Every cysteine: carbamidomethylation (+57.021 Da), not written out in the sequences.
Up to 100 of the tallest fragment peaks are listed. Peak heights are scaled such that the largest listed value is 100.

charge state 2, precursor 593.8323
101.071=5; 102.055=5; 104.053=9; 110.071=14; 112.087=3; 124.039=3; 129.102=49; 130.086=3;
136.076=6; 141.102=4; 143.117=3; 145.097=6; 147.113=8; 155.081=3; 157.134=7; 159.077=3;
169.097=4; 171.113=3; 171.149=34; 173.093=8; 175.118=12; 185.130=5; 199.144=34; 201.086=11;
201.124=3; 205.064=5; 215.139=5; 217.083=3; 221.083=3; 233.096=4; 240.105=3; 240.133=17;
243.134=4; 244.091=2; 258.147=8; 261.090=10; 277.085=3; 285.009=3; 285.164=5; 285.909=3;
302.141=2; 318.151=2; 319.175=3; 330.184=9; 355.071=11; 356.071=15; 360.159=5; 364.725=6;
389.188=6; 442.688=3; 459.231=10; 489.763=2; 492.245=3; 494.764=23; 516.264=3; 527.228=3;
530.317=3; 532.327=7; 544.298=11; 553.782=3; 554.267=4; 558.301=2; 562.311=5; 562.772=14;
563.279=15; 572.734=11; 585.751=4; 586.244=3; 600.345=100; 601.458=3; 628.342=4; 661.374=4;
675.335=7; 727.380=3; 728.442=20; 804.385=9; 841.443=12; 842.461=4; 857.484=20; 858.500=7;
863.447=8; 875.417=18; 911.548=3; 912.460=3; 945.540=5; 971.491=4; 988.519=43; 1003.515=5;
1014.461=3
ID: VVMEKPAISGR
Assignment confidence: very strong
Elemental formula: C51H91N15O15S | Monoisotopic mass: 1185.6540 Da | Precursor error: -3.3 ppm | Share of listed intensity explained: 53% | Stretches of unproven order: P6-I8, S9-G10
Peak labels: 102.055 imm E | 104.053 imm M | 112.087 imm R-NH3 | 141.102 int(PA-CO) | 157.134 int(AI-CO) | 169.097 int(PA) | 171.149 a2 | 175.118 y1 | 185.130 int(AI) | 199.144 b2 | 201.124 int(IS) | 233.096 int(ME-CO) | 240.133 int(EK-H2O) | 258.147 int(EK) | 261.090 int(ME) | 285.164 b5-H2O++ | 302.141 y3-NH3 | 319.175 y3 | 330.184 b3 | 360.159 int(VME) | 364.725 y7++ | 389.188 int(MEK) | 459.231 b4 | 494.764 y9++ | 544.298 y10++ | 600.345 y6 | 728.442 y7 | 857.484 y8 | 971.491 y9-NH3 | 988.519 y9

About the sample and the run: The proteins had been digested by trypsin. Instrument: Orbitrap Exploris 480 (fragmentation by HCD).